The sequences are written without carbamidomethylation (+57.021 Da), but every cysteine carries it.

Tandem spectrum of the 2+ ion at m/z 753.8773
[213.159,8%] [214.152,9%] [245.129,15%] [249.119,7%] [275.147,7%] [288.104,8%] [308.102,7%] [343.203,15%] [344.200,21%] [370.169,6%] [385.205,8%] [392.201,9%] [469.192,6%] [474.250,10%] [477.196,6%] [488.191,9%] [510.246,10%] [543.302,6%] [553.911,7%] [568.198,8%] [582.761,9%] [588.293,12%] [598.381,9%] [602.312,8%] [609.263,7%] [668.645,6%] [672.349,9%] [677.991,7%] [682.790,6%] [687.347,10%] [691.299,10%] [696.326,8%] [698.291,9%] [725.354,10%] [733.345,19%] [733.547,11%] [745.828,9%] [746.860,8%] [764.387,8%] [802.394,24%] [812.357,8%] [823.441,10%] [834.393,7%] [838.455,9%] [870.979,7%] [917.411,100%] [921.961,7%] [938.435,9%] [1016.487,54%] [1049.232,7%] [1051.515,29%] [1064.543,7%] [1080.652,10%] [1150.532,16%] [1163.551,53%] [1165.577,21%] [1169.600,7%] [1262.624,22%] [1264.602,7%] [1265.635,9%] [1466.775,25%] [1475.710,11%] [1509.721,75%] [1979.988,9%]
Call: MIVFVDDVNMPAR [firm]
Precursor error: +2.0 ppm
Share of listed intensity explained: 38%
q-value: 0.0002
Residues whose order the peaks leave open: M1-I2, D7-V8, P11-R13
Peak labels: 245.129 -> b2; 343.203 -> y3; 344.200 -> b3; 474.250 -> y4; 477.196 -> int(FVDD); 588.293 -> y5; 687.347 -> b6-18; 802.394 -> y7; 917.411 -> y8; 1016.487 -> y9; 1163.551 -> y10; 1262.624 -> y11

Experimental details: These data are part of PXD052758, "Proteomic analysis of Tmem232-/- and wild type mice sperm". Sample origin: Mus musculus. Sample details: material: sperm from caudal epididymis; time: 8 weeks old; multiplexed genotypes: Tmem232 knockout and wild type. The sample was digested using trypsin. Run on timsTOF Pro. Where isotope peaks gave a fragment's charge, it was converted to its singly charged m/z.